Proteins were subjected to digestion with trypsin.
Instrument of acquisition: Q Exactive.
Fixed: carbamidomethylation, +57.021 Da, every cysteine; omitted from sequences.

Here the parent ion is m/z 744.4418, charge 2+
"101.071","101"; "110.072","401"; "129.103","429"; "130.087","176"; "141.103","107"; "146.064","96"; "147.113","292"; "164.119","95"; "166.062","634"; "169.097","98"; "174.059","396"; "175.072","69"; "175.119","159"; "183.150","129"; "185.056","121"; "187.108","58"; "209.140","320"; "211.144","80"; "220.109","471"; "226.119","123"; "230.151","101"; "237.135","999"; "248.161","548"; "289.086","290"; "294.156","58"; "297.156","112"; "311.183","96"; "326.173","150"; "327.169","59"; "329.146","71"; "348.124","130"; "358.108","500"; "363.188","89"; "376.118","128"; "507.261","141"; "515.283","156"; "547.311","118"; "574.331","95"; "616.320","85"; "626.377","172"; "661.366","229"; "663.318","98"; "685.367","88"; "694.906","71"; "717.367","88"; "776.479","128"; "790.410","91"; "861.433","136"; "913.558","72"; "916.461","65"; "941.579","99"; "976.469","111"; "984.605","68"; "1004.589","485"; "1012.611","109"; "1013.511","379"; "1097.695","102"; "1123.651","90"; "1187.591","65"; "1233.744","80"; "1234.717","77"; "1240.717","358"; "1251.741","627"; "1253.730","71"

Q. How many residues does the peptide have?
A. 14 residues in total.

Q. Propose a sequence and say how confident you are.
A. VHPGRPIAIALDTK - 0.99

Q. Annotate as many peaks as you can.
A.
mz,ion
147.113,y1+
248.161,y2+
363.188,y3+
1251.741,y12+
626.377,y12++
694.906,y13++
237.135,b2+
547.311,b5+
1012.611,b10+
1240.717,b12+
129.103,y1-H2O+
130.087,y1-NH3+
230.151,y2-H2O+
1233.744,y12-H2O+
1234.717,y12-NH3+
209.140,a2+
311.183,int(PGR)
110.072,immonium H

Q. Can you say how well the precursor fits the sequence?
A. The calculated value is m/z 744.4383, and the resulting error is +4.7 ppm.

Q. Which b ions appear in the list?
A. b2, b5, b10 and b12.

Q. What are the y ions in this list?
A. y1, y2, y3, y12 and y13.